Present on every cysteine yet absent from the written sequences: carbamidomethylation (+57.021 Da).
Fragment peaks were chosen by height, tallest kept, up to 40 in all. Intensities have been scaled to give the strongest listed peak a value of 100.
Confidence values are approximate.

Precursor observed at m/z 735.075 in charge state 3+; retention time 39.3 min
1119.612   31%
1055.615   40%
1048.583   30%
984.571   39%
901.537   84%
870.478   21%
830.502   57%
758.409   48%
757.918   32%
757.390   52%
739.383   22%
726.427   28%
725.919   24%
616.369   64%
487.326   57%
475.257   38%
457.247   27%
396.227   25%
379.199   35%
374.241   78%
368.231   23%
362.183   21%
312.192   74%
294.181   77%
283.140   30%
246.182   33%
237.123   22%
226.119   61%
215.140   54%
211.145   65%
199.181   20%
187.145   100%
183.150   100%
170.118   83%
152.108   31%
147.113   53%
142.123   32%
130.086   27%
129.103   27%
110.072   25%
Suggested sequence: LTPITYPQGLAM[Oxidation]AK[hydroxyisobutyryl]EIGAVK
Confidence: high
Lower-ranked matches: none close
Modifications: oxidation on M12 and hydroxyisobutyrylation on K14
Molecular formula: C100H167N23O30S
Theoretical neutral mass: 2202.1970 Da
From protein: Ras-related C3 botulinum toxin substrate 1 (Rac1, P63001)
Protein positions: 134-153
Organism: Mus musculus
Order not fixed by the main ion series: L1-T2, I4-Y6, P7-L10, G17-A18
Ions assigned:
129.103,y1-H2O
130.086,y1-NH3
147.113,y1
183.150,PI-CO internal
187.145,a2
211.145,PI internal
215.140,b2
226.119,PQ internal
246.182,y2
283.140,PQG internal
294.181,b3-H2O
312.192,b3
374.241,y4
396.227,PQGL internal
475.257,PITY internal
487.326,y5
616.369,y6
725.919,y14-CH4SO^2+
726.427,y14-CH4SO^2+ iso1
757.918,y14^2+
830.502,y7
901.537,y8
984.571,y9-CH4SO
1048.583,y9
1055.615,y10-CH4SO
1119.612,y10

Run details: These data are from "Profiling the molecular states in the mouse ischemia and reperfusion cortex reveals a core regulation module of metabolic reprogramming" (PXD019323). Sample species: Mus musculus. Cleavage enzyme: trypsin. Fragmentation: HCD; instrument: Q Exactive Plus.